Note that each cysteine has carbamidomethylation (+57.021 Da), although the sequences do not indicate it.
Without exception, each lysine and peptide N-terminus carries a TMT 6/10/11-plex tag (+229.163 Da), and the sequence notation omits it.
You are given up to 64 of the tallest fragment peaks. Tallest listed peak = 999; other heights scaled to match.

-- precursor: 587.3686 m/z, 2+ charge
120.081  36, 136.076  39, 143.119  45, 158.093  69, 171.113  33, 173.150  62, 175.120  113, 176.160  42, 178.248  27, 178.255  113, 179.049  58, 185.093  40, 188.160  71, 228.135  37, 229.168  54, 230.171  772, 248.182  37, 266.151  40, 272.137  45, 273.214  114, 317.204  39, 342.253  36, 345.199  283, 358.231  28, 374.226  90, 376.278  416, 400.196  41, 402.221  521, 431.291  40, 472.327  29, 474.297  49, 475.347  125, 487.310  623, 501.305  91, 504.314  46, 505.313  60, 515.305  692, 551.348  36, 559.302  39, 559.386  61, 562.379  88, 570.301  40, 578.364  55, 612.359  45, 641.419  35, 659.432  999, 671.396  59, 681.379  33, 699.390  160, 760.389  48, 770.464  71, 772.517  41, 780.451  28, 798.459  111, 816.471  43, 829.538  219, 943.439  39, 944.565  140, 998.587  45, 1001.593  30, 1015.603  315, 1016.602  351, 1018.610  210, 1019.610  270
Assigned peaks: 376.278 [y1 +K], 475.347 [y2 +V], 562.379 [y3 +S], 659.432 [y4 +P], 772.517 [y5 +L], 829.538 [y6 +G], 345.199 [b1 +D], 402.221 [b2 +G], 515.305 [b3 +L], 612.359 [b4 +P], 699.390 [b5 +S], 798.459 [b6 +V], 641.419 [y4-H2O], 681.379 [b5-H2O], 780.451 [b6-H2O], 317.204 [a1], 374.226 [a2], 487.310 [a3], 671.396 [a5], 770.464 [a6], 578.364 [parent-H2O 2+], 143.119 [int. GL-CO], 171.113 [int. GL], 185.093 [int. PS], 230.171 [tag ion]
Peptide matches:
- DGLPSVK (0.99)
PTMs: only the fixed ones
Error: +4.7 ppm
Intensity explained: 65%
Bond coverage: 6 of 6
Organism: Desulfitobacterium hafniense
Precursor neutral mass: 1172.723 Da
Order not shown by the fragments: none

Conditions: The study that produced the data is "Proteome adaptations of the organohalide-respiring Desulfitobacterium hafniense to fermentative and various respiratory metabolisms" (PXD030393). Species of origin: Desulfitobacterium hafniense DCB-2. Conditions of this sample: strain: DCB-2; material: cells; extract: OFF-Gel peptide fraction; fraction: 06. Proteins were digested with trypsin. Spectra were acquired by HCD fragmentation; the instrument was Orbitrap Fusion Lumos.